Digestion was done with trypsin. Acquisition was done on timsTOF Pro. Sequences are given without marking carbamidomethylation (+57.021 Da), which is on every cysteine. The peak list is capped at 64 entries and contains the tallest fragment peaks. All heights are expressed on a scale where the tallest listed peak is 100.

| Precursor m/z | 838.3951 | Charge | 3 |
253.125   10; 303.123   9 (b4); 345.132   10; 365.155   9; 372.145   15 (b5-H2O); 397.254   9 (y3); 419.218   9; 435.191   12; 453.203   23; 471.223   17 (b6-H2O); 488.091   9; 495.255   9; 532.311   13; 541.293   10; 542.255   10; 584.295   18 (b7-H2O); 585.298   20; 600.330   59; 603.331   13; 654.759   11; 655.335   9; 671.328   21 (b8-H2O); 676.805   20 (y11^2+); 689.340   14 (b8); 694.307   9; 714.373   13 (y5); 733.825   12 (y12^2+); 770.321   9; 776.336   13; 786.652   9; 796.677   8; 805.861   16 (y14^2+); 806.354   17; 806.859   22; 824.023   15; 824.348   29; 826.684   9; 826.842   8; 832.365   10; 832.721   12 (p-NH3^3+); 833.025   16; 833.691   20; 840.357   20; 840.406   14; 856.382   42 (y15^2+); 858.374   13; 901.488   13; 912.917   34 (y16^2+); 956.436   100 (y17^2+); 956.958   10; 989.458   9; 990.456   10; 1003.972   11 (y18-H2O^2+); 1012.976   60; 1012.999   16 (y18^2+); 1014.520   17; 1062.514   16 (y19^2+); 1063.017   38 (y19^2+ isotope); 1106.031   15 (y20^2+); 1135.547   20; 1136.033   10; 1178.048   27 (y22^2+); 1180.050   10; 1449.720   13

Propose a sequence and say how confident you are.
SASGSVISLTGSNPMHDASMWHLK
ID confidence: 99%